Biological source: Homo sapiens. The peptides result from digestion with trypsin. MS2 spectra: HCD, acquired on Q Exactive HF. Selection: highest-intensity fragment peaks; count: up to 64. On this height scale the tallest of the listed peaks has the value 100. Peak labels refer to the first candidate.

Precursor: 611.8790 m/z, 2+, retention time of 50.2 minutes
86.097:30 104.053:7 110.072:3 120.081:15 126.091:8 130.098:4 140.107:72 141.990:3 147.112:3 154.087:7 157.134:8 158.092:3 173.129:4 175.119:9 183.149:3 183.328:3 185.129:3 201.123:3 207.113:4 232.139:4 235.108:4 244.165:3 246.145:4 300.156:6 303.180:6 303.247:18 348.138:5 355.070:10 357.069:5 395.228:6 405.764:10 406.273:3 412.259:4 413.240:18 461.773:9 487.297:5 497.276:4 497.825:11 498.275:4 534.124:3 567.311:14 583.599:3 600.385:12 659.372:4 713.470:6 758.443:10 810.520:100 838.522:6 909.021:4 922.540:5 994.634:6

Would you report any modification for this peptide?
Yes, it is modified: propionylation on K3 and propionylation on K7.

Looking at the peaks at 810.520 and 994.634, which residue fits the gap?
Observed difference: 184.114. Matching residue: lysine (K) with propionylation. Residue mass: 184.121.

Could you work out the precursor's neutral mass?
Take the m/z, subtract 1.00728, multiply what remains by 2, and you get 1221.743 Da.

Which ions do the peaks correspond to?
y1 at 175.119 | y2 at 232.139 | y3 at 303.180 | y4 at 487.297 | y5 at 600.385 | y6 at 713.470 | y7 at 810.520 | y7^2+ at 405.764 | y8 at 994.634 | y8^2+ at 497.825 | b3 at 413.240 | y1-NH3 at 158.092 | b3-H2O at 395.228 | a2 at 201.123 | internal-DK(+56.03) at 300.156 | Imm-L/I at 86.097

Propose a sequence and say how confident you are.
* IDK(+56.03)PILK(+56.03)AGR: 90%

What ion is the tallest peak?
The peak at m/z 810.520 is the ion y7, which here means the last 7 residues (PILKAGR), charge 1+.

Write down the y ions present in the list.
y1, y2, y3, y4, y5, y6, y7 and y8.

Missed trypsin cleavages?
Missed cleavages: none.

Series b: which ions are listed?
b3.